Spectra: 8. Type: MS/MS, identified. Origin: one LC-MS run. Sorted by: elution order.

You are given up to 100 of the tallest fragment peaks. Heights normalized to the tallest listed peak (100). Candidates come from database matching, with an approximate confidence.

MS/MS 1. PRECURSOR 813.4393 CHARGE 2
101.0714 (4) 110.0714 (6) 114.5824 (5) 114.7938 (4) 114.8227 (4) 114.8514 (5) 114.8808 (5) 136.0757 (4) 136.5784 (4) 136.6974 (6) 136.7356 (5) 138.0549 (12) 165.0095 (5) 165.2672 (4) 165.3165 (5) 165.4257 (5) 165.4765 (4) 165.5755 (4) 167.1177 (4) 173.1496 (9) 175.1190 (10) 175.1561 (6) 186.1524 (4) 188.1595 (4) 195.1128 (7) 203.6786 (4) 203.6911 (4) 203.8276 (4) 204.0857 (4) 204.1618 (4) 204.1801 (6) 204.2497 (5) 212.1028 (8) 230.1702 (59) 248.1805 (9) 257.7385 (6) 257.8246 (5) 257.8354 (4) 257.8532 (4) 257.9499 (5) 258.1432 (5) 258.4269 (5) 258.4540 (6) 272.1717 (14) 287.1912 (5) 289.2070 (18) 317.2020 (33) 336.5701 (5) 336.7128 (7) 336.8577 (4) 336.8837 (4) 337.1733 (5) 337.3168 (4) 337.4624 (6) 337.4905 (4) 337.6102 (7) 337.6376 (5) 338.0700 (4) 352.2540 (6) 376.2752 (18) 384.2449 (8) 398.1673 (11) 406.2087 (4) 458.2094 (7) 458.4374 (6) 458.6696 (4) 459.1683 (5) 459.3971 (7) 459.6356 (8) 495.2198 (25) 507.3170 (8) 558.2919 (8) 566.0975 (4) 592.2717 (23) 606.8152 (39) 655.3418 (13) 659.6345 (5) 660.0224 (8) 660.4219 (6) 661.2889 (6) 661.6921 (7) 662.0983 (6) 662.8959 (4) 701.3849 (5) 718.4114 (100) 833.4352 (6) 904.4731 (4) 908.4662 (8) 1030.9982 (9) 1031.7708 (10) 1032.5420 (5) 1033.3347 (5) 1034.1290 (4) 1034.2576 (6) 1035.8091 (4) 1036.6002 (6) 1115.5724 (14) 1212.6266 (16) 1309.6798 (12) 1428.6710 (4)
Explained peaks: 376.2752: y1+, 507.3170: y2+, 718.4114: y4+, 833.4352: y5+, 904.4731: y6+, 1115.5724: y8+, 558.2919: y8++, 1212.6266: y9+, 606.8152: y9++, 1309.6798: y10+, 655.3418: y10++, 317.2020: b1+, 908.4662: b7+, 701.3849: y4-NH3+, 289.2070: a1+, 398.1673: internal PNAD, 406.2087: internal PPPN, 495.2198: internal PPNAD, 592.2717: internal PPPNAD, 230.1702: cleaved tag
Rank 1: (tmt)-SPPPNADPNMK(tmt), probability 0.99
Bonds covered: 8 of 10
Source protein: Far upstream element-binding protein 1 (Fubp1, Q91WJ8)
Organism: Mus musculus

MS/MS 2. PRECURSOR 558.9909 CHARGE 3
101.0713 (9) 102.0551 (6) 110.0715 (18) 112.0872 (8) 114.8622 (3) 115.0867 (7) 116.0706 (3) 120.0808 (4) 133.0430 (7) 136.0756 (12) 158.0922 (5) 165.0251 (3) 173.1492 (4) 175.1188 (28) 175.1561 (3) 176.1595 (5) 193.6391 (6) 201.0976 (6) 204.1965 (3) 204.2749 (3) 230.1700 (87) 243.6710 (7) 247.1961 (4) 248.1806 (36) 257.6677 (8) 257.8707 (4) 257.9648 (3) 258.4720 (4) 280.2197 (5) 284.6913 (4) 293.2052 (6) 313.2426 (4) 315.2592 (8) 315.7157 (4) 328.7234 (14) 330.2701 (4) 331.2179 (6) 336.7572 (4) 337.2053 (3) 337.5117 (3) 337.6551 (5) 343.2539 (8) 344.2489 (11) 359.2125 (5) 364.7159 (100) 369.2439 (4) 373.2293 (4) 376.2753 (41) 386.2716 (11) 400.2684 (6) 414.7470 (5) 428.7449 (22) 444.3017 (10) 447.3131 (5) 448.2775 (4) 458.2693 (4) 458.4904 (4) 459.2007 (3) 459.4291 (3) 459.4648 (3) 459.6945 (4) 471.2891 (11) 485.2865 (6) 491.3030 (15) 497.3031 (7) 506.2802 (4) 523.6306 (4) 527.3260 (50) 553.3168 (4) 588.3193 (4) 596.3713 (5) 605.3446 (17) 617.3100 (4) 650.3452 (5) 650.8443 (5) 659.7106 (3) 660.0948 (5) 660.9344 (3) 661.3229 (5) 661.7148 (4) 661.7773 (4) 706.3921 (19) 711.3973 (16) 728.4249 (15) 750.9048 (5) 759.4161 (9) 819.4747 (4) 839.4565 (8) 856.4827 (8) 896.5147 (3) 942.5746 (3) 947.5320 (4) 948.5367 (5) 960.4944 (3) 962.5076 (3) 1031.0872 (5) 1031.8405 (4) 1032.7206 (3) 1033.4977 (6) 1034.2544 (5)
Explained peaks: 376.2753: y1+, 491.3030: y2+, 605.3446: y3+, 706.3921: y4+, 819.4747: y5+, 947.5320: y6+, 386.2716: b1+, 193.6391: b1++, 257.6677: b2++, 728.4249: b4+, 364.7159: b4++, 856.4827: b5+, 428.7449: b5++, 485.2865: b6++, 650.3452: b9++, 588.3193: y3-NH3+, 497.3031: b2-NH3+, 596.3713: b3-NH3+, 711.3973: b4-NH3+, 839.4565: b5-NH3+, 553.3168: precursor-NH3+++, 101.0713: Imm-Q, 112.0872: Imm-R-NH3, 230.1700: cleaved tag, 650.8443: b9++ isotope, 948.5367: y6+ isotope
Rank 1: (tmt)-RQVDQLTNDK(tmt), probability 0.99
Bonds covered: 8 of 9
Source protein: Vimentin (Vim, P20152)
Organism: Mus musculus

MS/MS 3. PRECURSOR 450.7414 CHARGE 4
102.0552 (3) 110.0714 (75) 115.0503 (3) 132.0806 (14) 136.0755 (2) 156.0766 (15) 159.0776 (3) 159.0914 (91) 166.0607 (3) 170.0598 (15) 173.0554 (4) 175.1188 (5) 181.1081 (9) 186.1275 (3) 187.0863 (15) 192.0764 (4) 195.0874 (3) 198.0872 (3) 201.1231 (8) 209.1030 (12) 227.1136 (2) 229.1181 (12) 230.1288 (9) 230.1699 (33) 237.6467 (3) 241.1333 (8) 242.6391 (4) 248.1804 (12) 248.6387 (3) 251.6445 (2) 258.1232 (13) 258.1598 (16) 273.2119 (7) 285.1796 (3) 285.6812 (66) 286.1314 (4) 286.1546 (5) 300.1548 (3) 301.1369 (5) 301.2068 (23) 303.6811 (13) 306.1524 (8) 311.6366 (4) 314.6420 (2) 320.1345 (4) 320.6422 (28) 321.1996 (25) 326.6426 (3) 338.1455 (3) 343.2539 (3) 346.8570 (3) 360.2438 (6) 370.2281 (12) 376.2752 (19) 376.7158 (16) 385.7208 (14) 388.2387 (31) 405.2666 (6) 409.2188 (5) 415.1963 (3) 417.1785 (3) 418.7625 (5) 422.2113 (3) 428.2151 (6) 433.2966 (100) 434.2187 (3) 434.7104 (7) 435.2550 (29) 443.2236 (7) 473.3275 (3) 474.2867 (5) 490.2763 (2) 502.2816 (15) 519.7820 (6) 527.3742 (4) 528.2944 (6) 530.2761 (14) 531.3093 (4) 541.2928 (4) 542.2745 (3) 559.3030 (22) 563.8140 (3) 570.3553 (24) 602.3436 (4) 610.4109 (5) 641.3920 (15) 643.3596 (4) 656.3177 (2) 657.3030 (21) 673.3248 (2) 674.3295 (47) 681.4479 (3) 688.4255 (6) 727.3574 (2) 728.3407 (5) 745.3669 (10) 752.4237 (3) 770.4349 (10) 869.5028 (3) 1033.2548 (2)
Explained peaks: 376.2752: y1+, 433.2966: y2+, 570.3553: y3+, 285.6812: y3++, 641.3920: y4+, 321.1996: y4++, 770.4349: y5+, 385.7208: y5++, 869.5028: y6+, 435.2550: y6++, 528.2944: y7++, 563.8140: y8++, 301.2068: b1+, 388.2387: b2+, 502.2816: b3+, 559.3030: b4+, 674.3295: b5+, 745.3669: b6+, 752.4237: y5-H2O+, 376.7158: y5-H2O++, 519.7820: y7-NH3++, 370.2281: b2-H2O+, 541.2928: b4-H2O+, 542.2745: b4-NH3+, 656.3177: b5-H2O+, 657.3030: b5-NH3+, 727.3574: b6-H2O+, 728.3407: b6-NH3+, 273.2119: a1+, 360.2438: a2+, 474.2867: a3+, 531.3093: a4+, 173.0554: internal GD, 181.1081: internal AH-CO, 195.0874: internal HG, 201.1231: internal VE-CO, 209.1030: internal AH, 229.1181: internal VE, 230.1288: internal AW-CO, 258.1232: internal AW, 258.1598: internal WV-CO, 286.1546: internal WV, 300.1548: internal VEA, 320.1345: internal EAH-H2O, 338.1455: internal EAH, 415.1963: internal WVE, 102.0552: Imm-E, 110.0714: Imm-H, 159.0914: Imm-W, 230.1699: cleaved tag
Rank 1: (tmt)-ASNGDAWVEAHGK(tmt), probability 0.99
Bonds covered: 12 of 12
Source protein: Stress-70 protein, mitochondrial (Hspa9, P38647)
Organism: Mus musculus

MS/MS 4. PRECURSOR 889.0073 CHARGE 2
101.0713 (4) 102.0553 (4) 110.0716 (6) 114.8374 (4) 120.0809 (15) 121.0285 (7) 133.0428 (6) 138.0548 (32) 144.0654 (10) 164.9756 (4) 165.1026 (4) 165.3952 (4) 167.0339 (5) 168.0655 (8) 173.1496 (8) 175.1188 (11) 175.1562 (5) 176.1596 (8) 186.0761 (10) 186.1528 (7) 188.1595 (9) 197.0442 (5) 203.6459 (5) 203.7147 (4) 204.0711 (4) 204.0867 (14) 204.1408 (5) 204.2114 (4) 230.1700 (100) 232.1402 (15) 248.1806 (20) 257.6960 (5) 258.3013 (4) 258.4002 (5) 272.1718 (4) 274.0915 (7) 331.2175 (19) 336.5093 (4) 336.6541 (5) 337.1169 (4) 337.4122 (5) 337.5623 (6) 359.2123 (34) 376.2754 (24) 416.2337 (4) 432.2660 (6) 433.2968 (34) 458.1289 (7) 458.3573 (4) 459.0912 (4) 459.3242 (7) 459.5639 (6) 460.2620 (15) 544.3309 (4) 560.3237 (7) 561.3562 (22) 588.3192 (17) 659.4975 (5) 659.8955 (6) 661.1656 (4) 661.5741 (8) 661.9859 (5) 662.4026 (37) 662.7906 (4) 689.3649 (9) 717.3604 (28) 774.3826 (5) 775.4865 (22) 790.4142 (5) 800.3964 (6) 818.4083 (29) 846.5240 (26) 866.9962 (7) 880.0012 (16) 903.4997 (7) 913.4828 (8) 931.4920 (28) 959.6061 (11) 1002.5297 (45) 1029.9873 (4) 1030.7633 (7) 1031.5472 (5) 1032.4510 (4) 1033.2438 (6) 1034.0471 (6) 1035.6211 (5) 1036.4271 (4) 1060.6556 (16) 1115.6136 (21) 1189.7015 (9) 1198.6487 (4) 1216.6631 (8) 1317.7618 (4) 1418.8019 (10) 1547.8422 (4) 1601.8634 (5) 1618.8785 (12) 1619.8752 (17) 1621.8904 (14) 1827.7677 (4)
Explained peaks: 376.2754: y1+, 433.2968: y2+, 561.3562: y3+, 662.4026: y4+, 775.4865: y5+, 846.5240: y6+, 959.6061: y7+, 1060.6556: y8+, 1189.7015: y9+, 1317.7618: y10+, 1418.8019: y11+, 359.2123: b1+, 460.2620: b2+, 588.3192: b3+, 717.3604: b4+, 818.4083: b5+, 931.4920: b6+, 1002.5297: b7+, 1115.6136: b8+, 1216.6631: b9+, 544.3309: y3-NH3+, 800.3964: b5-H2O+, 913.4828: b6-H2O+, 1198.6487: b9-H2O+, 331.2175: a1+, 432.2660: a2+, 560.3237: a3+, 689.3649: a4+, 790.4142: a5+, 903.4997: a6+, 880.0012: precursor-H2O++, 101.0713: Imm-Q, 102.0553: Imm-E, 230.1700: cleaved tag
Rank 1: (tmt)-ETQETLALTQGK(tmt), probability 0.99
Bonds covered: 11 of 11
Source protein: Liprin-alpha 1 (Ppfia1, B8QI33)
Organism: Mus musculus

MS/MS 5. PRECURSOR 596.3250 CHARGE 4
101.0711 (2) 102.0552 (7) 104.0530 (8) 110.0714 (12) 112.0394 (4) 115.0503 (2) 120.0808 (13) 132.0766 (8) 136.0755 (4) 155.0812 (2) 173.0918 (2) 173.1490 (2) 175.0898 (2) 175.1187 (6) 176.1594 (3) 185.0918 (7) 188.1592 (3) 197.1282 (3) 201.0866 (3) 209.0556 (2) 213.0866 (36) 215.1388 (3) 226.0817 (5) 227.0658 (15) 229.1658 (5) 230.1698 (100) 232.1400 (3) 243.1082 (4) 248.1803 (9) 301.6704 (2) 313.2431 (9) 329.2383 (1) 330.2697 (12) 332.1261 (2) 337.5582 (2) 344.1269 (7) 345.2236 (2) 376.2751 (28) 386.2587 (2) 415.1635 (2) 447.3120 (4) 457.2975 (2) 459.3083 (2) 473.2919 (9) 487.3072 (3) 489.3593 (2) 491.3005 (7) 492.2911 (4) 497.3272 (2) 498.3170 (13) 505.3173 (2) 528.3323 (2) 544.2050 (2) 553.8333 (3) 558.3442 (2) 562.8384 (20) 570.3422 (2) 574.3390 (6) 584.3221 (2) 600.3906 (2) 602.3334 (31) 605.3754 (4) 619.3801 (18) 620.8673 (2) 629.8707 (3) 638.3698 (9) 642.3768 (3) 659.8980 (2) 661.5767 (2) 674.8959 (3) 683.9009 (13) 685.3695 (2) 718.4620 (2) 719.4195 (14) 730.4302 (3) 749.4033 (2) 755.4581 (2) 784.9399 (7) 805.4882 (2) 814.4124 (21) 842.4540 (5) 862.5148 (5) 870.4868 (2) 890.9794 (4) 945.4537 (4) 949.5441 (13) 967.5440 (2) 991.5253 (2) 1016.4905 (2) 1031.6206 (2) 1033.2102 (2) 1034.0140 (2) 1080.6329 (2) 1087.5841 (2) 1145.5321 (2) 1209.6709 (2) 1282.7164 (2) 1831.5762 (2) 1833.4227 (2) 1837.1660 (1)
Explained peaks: 376.2751: y1+, 447.3120: y2+, 730.4302: y5+, 814.4124: y13++, 329.2383: b1+, 457.2975: b2+, 528.3323: b3+, 642.3768: b4+, 755.4581: b5+, 870.4868: b6+, 558.3442: y3-H2O+, 101.0711: Imm-Q, 102.0552: Imm-E, 230.1698: cleaved tag
Rank 1: (tmt)-VQANLDTPDINIEGPEAK(tmt), probability 0.90
Bonds covered: 9 of 17
Source protein: AHNAK nucleoprotein (Ahnak, E9Q616)
Organism: Mus musculus

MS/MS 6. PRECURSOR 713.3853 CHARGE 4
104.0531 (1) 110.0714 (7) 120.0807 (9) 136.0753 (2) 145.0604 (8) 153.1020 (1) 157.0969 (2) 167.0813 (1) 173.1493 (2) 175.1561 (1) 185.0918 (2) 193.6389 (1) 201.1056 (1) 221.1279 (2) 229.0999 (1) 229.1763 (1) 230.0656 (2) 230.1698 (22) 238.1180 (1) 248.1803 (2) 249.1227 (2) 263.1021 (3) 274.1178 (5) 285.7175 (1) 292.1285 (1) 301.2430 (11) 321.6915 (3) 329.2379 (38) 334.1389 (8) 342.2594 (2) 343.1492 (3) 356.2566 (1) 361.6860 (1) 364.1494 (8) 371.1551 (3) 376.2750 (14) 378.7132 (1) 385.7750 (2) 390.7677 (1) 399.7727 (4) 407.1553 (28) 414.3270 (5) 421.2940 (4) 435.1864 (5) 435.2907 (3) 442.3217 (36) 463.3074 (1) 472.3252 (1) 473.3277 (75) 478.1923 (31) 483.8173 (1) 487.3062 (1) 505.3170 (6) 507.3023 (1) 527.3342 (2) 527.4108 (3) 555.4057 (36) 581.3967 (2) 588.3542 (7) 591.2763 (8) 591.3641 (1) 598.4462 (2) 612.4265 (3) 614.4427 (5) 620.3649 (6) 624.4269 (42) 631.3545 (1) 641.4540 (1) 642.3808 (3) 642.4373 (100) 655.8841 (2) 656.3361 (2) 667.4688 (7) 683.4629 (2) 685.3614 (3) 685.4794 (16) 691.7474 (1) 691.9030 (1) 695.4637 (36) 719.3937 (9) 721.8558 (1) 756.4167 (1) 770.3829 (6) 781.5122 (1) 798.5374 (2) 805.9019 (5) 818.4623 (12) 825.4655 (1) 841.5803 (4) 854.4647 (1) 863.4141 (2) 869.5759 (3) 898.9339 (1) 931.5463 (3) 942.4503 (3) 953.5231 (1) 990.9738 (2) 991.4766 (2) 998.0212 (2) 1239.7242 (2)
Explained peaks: 376.2750: y1+, 505.3170: y2+, 991.4766: y16++, 193.6389: b1++, 356.2566: b4++, 798.5374: b5+, 399.7727: b5++, 869.5759: b6+, 435.2907: b6++, 483.8173: b7++, 527.3342: b8++, 1239.7242: b10+, 620.3649: b10++, 655.8841: b11++, 487.3062: y2-H2O+, 581.3967: b3-NH3+, 781.5122: b5-NH3+, 390.7677: b5-H2O++, 841.5803: a6+, 104.0531: Imm-M, 120.0807: Imm-F, 230.1698: cleaved tag
Rank 1: (tmt)-RVIISAPSADAPM(ox)FVM(ox)GVNQEK(tmt), probability 0.90
Bonds covered: 10 of 21
Source protein: glyceraldehyde-3-phosphate dehydrogenase (phosphorylating) (Gm6498, Q8BJ40)
Organism: Mus musculus

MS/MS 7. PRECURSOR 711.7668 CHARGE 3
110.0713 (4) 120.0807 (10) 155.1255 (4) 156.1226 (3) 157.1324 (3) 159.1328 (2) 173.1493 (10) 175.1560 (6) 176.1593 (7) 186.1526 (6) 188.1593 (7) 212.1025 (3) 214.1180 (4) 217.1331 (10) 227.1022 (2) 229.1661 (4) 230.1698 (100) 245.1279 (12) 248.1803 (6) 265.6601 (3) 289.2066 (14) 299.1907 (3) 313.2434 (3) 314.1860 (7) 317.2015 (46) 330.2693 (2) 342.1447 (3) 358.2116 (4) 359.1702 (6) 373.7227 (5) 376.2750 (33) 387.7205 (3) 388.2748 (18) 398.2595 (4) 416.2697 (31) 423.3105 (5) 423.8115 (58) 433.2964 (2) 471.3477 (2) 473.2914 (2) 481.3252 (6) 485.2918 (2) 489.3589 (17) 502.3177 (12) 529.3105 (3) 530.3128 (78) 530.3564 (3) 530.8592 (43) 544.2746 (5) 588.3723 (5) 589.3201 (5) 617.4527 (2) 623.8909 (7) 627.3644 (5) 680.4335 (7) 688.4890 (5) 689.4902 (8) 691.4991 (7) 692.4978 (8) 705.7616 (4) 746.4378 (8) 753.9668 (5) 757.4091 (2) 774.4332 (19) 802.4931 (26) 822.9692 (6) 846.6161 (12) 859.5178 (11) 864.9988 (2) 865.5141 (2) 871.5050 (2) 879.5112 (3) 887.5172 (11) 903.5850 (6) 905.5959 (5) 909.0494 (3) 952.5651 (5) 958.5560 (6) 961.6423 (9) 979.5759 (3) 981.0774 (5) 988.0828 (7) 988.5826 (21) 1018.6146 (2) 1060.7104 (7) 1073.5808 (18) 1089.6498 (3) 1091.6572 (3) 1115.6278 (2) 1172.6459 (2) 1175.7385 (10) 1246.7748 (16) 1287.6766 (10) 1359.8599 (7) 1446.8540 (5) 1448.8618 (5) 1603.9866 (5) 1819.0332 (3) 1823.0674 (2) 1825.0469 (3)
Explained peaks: 376.2750: y1+, 489.3589: y2+, 846.6161: y3+, 423.8115: y3++, 961.6423: y4+, 481.3252: y4++, 1060.7104: y5+, 530.8592: y5++, 1175.7385: y6+, 588.3723: y6++, 1246.7748: y7+, 623.8909: y7++, 1359.8599: y8+, 680.4335: y8++, 753.9668: y9++, 1603.9866: y10+, 802.4931: y10++, 859.5178: y11++, 909.0494: y12++, 317.2015: b1+, 416.2697: b2+, 530.3128: b3+, 627.3644: b4+, 774.4332: b5+, 887.5172: b6+, 958.5560: b7+, 1073.5808: b8+, 1172.6459: b9+, 1287.6766: b10+, 822.9692: b11++, 879.5112: b12++, 471.3477: y2-H2O+, 398.2595: b2-H2O+, 757.4091: b5-NH3+, 289.2066: a1+, 388.2748: a2+, 502.3177: a3+, 746.4378: a5+, 705.7616: precursor-H2O+++, 212.1025: internal NP, 214.1180: internal VN, 217.1331: internal PF-CO, 245.1279: internal PF, 358.2116: internal PFL, 359.1702: internal NPF, 473.2914: internal DK(tmt), 544.2746: internal PFLAD, 120.0807: Imm-F, 230.1698: cleaved tag
Rank 1: (tmt)-SVNPFLADVDK(tmt)LK(tmt), probability 0.99
Bonds covered: 12 of 12
Source protein: Cytoskeleton-associated protein 5 (Ckap5, A2AGT5)
Organism: Mus musculus

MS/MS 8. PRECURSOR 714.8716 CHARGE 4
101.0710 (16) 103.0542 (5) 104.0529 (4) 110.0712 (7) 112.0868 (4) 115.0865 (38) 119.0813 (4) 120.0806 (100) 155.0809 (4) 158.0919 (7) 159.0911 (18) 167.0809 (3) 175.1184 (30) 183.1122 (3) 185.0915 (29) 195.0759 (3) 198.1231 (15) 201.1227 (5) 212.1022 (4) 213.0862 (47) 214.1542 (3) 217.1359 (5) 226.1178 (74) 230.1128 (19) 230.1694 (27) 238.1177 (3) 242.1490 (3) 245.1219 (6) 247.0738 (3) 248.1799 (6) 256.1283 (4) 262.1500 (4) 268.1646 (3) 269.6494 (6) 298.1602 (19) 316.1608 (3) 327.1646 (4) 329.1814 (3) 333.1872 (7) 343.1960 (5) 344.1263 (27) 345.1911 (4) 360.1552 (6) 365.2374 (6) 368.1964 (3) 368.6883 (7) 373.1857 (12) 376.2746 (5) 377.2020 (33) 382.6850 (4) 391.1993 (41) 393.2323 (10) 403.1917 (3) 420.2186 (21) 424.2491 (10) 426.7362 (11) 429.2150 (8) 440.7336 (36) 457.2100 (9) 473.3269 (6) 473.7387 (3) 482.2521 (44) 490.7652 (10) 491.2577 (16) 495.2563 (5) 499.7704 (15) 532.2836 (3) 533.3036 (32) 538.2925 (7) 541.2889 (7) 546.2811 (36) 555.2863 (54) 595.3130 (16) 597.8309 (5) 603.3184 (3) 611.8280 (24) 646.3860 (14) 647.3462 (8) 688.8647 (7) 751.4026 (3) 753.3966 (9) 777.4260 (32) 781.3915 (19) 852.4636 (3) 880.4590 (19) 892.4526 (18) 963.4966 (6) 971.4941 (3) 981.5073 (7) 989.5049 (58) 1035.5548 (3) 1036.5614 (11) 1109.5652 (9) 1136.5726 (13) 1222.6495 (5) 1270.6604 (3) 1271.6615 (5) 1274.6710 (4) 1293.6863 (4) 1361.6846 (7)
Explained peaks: 175.1184: y1+, 262.1500: y2+, 333.1872: y3+, 420.2186: y4+, 533.3036: y5+, 646.3860: y6+, 777.4260: y7+, 892.4526: y8+, 989.5049: y9+, 495.2563: y9++, 1136.5726: y10+, 1361.6846: y12+, 424.2491: b2+, 538.2925: b3+, 269.6494: b3++, 595.3130: b4+, 298.1602: b4++, 781.3915: b5+, 391.1993: b5++, 880.4590: b6+, 440.7336: b6++, 981.5073: b7+, 491.2577: b7++, 1109.5652: b8+, 555.2863: b8++, 1222.6495: b9+, 611.8280: b9++, 1293.6863: b10+, 647.3462: b10++, 158.0919: y1-NH3+, 245.1219: y2-NH3+, 316.1608: y3-NH3+, 403.1917: y4-NH3+, 971.4941: y9-H2O+, 382.6850: b5-NH3++, 963.4966: b7-H2O+, 482.2521: b7-H2O++, 546.2811: b8-H2O++, 603.3184: b9-NH3++, 688.8647: b11-H2O++, 753.3966: a5+, 852.4636: a6+, 183.1122: internal VT-H2O, 185.0915: internal PD-CO, 198.1231: internal PQ-CO, 201.1227: internal VT, 212.1022: internal TQ-H2O, 213.0862: internal PD, 214.1542: internal QI-CO, 226.1178: internal PQ, 230.1128: internal TQ, 242.1490: internal QI, 247.0738: internal DM, 327.1646: internal TPQ, 329.1814: internal VTQ, 343.1960: internal TQI, 344.1263: internal PDM, 360.1552: internal FPD, 373.1857: internal PQF, 457.2100: internal PDMI, 101.0710: Imm-Q, 104.0529: Imm-M, 110.0712: Imm-H, 112.0868: Imm-R-NH3, 120.0806: Imm-F, 159.0911: Imm-W, 230.1694: cleaved tag
Rank 1: (tmt)-GHNGWVTQIATTPQFPDMILSASR, probability 0.99
Bonds covered: 20 of 23
Source protein: Small ribosomal subunit protein RACK1 (Rack1, P68040)
Organism: Mus musculus

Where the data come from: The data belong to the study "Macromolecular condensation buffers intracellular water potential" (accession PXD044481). The sample material stems from Mus musculus. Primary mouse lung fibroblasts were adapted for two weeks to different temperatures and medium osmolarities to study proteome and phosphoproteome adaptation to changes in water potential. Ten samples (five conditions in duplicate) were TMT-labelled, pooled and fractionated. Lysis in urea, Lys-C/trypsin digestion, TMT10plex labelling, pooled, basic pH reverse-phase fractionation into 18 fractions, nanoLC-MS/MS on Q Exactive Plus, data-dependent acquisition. Proteins were cut into peptides with trypsin. Spectra were acquired by HCD fragmentation.